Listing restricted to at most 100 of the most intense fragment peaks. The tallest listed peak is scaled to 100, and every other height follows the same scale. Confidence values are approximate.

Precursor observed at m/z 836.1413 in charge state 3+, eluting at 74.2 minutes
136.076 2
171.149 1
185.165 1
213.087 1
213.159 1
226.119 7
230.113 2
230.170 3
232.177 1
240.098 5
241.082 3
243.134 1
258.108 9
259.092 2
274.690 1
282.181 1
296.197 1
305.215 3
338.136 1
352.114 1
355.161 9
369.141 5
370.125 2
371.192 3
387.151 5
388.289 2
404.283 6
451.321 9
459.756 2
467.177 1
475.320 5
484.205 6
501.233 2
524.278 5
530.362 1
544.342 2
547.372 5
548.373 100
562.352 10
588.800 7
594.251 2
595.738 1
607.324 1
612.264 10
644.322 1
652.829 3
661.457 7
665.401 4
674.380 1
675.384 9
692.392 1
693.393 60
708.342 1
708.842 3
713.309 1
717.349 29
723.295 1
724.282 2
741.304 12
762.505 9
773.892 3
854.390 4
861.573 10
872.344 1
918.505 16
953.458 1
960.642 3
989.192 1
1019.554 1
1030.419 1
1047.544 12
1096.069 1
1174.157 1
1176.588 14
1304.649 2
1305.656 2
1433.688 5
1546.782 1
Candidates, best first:
- [TMTpro]-VASMPQEEQELVVTIPK[TMTpro]: 0.99
Mods: a TMTpro tag on the N-terminus and a TMTpro tag on K17; Mass error: +0.4 ppm; Matched intensity: 79%; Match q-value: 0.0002; From protein: Bromodomain-containing protein 2 (Brd2, Q7JJ13); Measured neutral mass: 2505.402 Da; Order not fixed by the main ion series: P5-Q6
Fragment matches:
451.321	y1
548.373	y2
274.690	y2²⁺
661.457	y3
762.505	y4
861.573	y5
960.642	y6
404.283	b1
475.320	b2
562.352	b3
693.393	b4
918.505	b6
1047.544	b7
1176.588	b8
1304.649	b9
1433.688	b10
1546.782	b11
530.362	y2-H2O
544.342	b3-H2O
675.384	b4-H2O
665.401	a4
1019.554	a7
185.165	internal-LV-CO
213.159	internal-LV
226.119	internal-PQ
230.113	internal-QE-CO
240.098	internal-QE-H2O
241.082	internal-EE-H2O
243.134	internal-EL
258.108	internal-QE
259.092	internal-EE
355.161	internal-PQE
369.141	internal-QEE-H2O
371.192	internal-QEL
387.151	internal-QEE
484.205	internal-PQEE
612.264	internal-PQEEQ
741.304	internal-PQEEQE
305.215	cleaved tag
1305.656	b9 M+1

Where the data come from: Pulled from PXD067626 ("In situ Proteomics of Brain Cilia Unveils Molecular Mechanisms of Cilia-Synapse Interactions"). Sample species: Mus musculus. Recorded for this sample: extract: streptavidin-enriched biotinylated proteins; fraction: fraction 6. Protease: trypsin. Fragmentation was carried out by HCD.